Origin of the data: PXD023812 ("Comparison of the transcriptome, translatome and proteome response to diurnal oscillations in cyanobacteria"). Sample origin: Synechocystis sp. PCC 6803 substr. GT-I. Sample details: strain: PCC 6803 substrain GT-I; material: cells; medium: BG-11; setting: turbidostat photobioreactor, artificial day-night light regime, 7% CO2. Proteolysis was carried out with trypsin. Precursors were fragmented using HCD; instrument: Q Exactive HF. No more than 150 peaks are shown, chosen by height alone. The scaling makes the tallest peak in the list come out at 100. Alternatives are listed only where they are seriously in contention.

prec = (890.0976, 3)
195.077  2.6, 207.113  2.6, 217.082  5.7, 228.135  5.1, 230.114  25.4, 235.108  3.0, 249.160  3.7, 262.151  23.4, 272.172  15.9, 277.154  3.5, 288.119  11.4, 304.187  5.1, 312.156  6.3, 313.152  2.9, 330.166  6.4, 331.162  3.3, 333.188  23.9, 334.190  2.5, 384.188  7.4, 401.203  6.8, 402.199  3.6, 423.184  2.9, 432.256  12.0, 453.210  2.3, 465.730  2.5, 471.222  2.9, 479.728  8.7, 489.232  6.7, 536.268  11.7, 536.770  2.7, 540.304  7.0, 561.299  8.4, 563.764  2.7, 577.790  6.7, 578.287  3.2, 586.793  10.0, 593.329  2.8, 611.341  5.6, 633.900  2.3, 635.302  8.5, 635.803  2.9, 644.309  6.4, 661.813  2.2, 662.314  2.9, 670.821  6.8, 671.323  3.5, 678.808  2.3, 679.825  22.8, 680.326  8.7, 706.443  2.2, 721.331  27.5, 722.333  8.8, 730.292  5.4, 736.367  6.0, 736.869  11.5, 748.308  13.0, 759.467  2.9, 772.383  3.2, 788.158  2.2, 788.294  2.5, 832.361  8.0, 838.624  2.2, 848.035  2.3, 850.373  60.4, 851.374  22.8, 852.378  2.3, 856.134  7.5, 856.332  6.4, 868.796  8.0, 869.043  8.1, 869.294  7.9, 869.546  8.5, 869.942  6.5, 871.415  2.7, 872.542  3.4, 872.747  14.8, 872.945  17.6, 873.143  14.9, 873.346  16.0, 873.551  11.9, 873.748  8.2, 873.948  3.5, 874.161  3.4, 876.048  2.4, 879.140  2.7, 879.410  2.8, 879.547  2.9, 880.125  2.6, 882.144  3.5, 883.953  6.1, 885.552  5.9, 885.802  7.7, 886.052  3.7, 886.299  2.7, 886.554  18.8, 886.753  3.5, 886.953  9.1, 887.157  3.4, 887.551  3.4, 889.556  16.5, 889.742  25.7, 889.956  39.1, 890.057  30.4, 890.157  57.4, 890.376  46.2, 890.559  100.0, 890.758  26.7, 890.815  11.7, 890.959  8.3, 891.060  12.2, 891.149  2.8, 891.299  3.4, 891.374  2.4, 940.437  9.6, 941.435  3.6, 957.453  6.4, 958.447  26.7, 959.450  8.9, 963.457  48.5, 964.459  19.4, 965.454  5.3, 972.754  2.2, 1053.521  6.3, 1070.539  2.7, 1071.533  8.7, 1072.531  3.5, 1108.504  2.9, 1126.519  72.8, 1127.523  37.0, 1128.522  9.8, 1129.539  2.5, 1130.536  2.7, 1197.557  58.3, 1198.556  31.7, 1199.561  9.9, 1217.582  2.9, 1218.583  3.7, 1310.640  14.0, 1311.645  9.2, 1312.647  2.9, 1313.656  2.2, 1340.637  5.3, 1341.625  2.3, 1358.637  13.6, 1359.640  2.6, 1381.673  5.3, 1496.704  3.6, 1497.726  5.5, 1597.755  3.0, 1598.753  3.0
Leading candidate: TQTASN[Deamidated]GSPILTDALAYLEC[Carbamidomethyl]EVASR
Match probability: 0.95
Mods: deamidation on N6 and carbamidomethylation on C20
Formula: C112H182N30O43S
Calculated monoisotopic mass: 2667.2698 Da
Bonds covered: 19 of 24
Protein match: Diflavin flavoprotein A 1 (dfa1, Q55393)
Observed mass: 2667.271 Da
Order not shown by the fragments: T1-Q2, N6-S8, P9-I10, S24-R25
Peak annotations: 207.113 int. AY-CO | 217.082 int. TD | 230.114 b2 | 235.108 int. AY | 249.160 int. YL-CO | 262.151 y2 | 277.154 int. YL | 288.119 int. TDA | 312.156 int. LTD-H2O | 313.152 b3-H2O | 330.166 int. LTD | 331.162 b3 | 333.188 y3 | 334.190 y3 isotope | 384.188 b4-H2O | 401.203 int. LTDA | 402.199 b4 | 432.256 y4 | 471.222 b5-H2O | 489.232 b5 | 540.304 int. PILTD | 561.299 y5 | 563.764 y9²⁺ | 611.341 int. PILTDA | 721.331 y6 | 722.333 y6 isotope | 748.308 b8 | 832.361 y7-H2O | 850.373 y7 | 851.374 y7 isotope | 852.378 y7 2nd isotope | 940.437 b10-H2O | 941.435 b10-H2O isotope | 958.447 b10 | 959.450 b10 isotope | 963.457 y8 | 964.459 y8 isotope | 1053.521 b11-H2O | 1071.533 b11 | 1072.531 b11 isotope | 1108.504 y9-H2O | 1126.519 y9 | 1127.523 y9 isotope | 1128.522 y9 2nd isotope | 1197.557 y10 | 1198.556 y10 isotope | 1199.561 y10 2nd isotope | 1310.640 y11 | 1311.645 y11 isotope | 1312.647 y11 2nd isotope | 1313.656 y11 3rd isotope | 1340.637 b14-H2O | 1358.637 b14 | 1359.640 b14 isotope | 1381.673 y12 | 1496.704 y13 | 1597.755 y14 | 1598.753 y14 isotope